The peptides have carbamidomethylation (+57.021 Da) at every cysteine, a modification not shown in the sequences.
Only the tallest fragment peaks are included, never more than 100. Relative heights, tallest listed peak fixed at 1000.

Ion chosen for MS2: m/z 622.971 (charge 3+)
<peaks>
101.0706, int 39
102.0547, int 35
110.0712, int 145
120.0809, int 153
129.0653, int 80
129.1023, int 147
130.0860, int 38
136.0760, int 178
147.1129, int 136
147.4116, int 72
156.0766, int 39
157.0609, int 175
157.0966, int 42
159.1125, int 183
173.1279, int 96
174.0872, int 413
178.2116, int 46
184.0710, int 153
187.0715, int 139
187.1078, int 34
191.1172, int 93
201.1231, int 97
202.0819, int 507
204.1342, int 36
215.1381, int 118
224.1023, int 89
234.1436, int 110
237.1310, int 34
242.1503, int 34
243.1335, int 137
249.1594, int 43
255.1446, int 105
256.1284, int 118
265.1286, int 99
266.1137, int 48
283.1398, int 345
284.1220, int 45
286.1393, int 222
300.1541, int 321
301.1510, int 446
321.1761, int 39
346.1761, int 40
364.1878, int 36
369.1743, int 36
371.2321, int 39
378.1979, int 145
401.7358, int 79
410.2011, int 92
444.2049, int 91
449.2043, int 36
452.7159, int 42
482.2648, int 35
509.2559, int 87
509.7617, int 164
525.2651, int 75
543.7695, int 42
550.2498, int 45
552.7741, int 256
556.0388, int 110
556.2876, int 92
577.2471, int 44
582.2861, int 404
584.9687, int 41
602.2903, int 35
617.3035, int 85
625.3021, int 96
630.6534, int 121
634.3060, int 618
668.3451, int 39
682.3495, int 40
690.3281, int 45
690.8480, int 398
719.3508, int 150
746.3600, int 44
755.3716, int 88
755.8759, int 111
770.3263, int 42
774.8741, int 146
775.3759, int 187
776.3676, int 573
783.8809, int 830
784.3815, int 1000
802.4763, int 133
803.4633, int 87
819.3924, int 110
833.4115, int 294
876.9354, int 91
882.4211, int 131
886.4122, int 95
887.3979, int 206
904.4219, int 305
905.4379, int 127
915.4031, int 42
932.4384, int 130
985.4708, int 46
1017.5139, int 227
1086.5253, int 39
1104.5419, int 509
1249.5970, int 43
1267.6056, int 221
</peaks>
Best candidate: NSVGEIYSLQGHGFGSSK 99%
Chemical formula: C81H123N23O28
Monoisotopic mass: 1865.8908 Da
Matched intensity: 80%
Cleavages seen: 17 of 17
Specificity: one end was not made by the enzyme
Peak assignments: 147.11 y1+, 234.14 y2+, 321.18 y3+, 378.20 y4+, 525.27 y5+, 582.29 y6+, 719.35 y7+, 776.37 y8+, 904.42 y9+, 452.72 y9++, 1017.51 y10+, 509.26 y10++, 1104.54 y11+, 552.77 y11++, 1267.61 y12+, 634.31 y12++, 690.85 y13++, 755.37 y14++, 783.88 y15++, 833.41 y16++, 876.94 y17++, 202.08 b2+, 301.15 b3+, 129.10 y1-H2O+, 130.09 y1-NH3+, 886.41 y9-H2O+, 887.40 y9-NH3+, 444.20 y9-NH3++, 1086.53 y11-H2O+, 543.77 y11-H2O++, 1249.60 y12-H2O+, 625.30 y12-H2O++, 774.87 y15-H2O++, 775.38 y15-NH3++, 184.07 b2-H2O+, 283.14 b3-H2O+, 284.12 b3-NH3+, 174.09 a2+, 157.10 internal VG, 159.11 internal SV-CO, 173.13 internal SL-CO, 187.07 internal GE, 187.11 internal SV, 201.12 internal SL, 215.14 internal EI-CO, 242.15 internal LQ, 243.13 internal EI, 286.14 internal VGE, 300.15 internal GEI, 346.18 internal IYS-H2O, 364.19 internal IYS, 101.07 immonium Q, 102.05 immonium E, 110.07 immonium H, 120.08 immonium F, 136.08 immonium Y, 755.88 y14++ 13C, 784.38 y15++ 13C, 905.44 y9+ 13C

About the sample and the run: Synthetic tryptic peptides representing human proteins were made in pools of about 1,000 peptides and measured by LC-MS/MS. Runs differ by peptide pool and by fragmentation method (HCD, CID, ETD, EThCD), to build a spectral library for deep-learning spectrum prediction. The sample: run type: standard; material: synthetic tryptic peptide pool. The instrument was Orbitrap Fusion ETD, and the fragmentation method was HCD. The peptides are synthetic standards.